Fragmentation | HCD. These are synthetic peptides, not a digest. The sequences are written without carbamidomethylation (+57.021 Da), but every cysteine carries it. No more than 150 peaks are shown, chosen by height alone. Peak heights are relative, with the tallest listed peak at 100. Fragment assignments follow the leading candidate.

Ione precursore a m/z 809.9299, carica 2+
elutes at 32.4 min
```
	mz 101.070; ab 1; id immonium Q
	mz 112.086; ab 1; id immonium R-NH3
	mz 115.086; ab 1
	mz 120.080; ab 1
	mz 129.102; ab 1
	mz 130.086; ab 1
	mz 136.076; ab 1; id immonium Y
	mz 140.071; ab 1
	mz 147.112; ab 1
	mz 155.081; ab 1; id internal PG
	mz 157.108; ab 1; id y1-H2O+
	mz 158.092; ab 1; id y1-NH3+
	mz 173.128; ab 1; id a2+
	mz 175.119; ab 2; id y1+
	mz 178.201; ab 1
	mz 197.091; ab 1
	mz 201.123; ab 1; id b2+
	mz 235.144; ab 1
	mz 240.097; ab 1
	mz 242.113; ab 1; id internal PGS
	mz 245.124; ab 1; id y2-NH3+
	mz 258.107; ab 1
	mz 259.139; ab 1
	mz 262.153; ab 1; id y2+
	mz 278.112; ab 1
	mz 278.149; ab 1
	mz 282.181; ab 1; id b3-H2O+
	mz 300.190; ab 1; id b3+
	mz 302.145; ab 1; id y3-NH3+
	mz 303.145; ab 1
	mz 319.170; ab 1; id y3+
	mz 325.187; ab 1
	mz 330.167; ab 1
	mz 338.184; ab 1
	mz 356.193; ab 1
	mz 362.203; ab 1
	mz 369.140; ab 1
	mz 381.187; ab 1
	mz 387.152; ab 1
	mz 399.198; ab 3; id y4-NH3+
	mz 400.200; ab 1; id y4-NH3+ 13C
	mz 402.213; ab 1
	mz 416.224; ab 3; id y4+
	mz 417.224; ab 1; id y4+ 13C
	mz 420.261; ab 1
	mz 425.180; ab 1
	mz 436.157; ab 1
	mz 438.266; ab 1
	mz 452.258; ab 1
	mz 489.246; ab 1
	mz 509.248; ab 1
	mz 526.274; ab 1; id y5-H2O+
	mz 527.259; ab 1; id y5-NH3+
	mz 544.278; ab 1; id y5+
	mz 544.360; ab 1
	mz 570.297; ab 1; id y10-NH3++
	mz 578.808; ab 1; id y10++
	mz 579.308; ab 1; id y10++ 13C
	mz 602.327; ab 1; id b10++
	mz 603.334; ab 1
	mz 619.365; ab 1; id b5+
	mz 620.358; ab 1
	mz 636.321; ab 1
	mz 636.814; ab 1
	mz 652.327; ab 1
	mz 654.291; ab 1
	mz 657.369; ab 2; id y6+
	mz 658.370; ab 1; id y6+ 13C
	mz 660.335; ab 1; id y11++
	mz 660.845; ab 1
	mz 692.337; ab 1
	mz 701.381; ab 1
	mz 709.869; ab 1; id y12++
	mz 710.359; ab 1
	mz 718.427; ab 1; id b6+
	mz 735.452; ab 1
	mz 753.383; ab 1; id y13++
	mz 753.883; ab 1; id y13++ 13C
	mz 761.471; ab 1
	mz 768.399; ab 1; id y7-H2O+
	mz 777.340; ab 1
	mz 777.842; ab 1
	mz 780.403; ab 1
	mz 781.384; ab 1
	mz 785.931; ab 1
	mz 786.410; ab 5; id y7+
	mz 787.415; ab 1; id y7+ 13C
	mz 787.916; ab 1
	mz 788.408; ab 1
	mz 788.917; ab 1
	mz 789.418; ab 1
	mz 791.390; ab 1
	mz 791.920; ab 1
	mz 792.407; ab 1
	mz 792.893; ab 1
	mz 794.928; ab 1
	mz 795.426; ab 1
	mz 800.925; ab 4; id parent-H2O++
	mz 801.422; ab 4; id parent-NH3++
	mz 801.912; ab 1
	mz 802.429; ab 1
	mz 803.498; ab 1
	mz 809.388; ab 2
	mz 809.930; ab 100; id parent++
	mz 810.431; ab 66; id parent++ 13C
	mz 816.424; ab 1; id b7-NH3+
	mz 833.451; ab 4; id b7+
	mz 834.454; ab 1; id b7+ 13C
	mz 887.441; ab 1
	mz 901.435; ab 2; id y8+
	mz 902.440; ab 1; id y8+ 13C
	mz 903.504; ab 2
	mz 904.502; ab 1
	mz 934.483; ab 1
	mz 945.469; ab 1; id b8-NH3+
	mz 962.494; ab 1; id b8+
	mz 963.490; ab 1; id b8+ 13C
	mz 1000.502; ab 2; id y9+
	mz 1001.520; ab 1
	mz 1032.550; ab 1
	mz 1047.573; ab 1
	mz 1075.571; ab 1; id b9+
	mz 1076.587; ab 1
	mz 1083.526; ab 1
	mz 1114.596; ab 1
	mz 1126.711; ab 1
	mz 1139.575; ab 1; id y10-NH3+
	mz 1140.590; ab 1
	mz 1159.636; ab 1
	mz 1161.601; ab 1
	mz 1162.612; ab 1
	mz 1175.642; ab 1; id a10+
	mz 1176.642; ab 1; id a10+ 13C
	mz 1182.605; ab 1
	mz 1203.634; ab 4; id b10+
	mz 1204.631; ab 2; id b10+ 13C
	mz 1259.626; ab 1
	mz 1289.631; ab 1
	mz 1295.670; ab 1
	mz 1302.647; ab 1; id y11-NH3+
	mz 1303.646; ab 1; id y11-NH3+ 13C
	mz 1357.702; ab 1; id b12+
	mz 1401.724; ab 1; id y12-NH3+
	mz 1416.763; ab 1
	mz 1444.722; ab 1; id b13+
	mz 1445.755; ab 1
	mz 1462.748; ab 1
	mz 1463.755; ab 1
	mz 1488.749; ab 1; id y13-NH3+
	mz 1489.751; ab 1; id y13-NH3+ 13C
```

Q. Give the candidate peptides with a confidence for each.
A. LSVYRVDELQPGSR
Posterior probability: 99%